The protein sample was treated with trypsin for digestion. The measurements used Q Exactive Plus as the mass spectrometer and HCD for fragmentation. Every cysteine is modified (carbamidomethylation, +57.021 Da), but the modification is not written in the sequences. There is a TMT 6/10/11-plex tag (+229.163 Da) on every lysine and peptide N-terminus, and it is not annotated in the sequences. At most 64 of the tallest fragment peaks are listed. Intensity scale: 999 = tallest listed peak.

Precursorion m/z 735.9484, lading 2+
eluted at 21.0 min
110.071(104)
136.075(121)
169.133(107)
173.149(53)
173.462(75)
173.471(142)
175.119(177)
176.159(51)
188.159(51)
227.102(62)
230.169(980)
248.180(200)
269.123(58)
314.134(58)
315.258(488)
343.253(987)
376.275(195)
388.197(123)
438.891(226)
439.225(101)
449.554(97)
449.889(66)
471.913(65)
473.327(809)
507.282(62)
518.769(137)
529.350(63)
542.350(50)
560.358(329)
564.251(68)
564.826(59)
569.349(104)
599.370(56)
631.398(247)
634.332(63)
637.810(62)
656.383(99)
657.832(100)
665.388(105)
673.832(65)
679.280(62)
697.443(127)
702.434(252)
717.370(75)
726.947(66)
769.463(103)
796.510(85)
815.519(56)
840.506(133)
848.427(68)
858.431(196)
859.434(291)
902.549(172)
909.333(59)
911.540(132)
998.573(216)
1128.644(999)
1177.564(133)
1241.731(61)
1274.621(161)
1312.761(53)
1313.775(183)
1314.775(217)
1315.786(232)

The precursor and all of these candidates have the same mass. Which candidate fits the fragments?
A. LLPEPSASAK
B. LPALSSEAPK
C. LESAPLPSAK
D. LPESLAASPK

The answer is LPESLAASPK, option D. Totals of matched b and y ions: 4 for A, 6 for B, 6 for C and 16 for D.

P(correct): 99%
Annotated peaks: [(227.102, "PE internal"), (230.169, "intact tag"), (314.134, "PES internal"), (315.258, "a1"), (343.253, "b1"), (376.275, "y1"), (473.327, "y2"), (542.350, "y3-18"), (560.358, "y3"), (564.826, "y9(2+)"), (569.349, "b3"), (631.398, "y4"), (656.383, "b4"), (702.434, "y5"), (726.947, "p-18(2+)"), (769.463, "b5"), (815.519, "y6"), (840.506, "b6"), (902.549, "y7"), (911.540, "b7"), (998.573, "b8"), (1128.644, "y9")]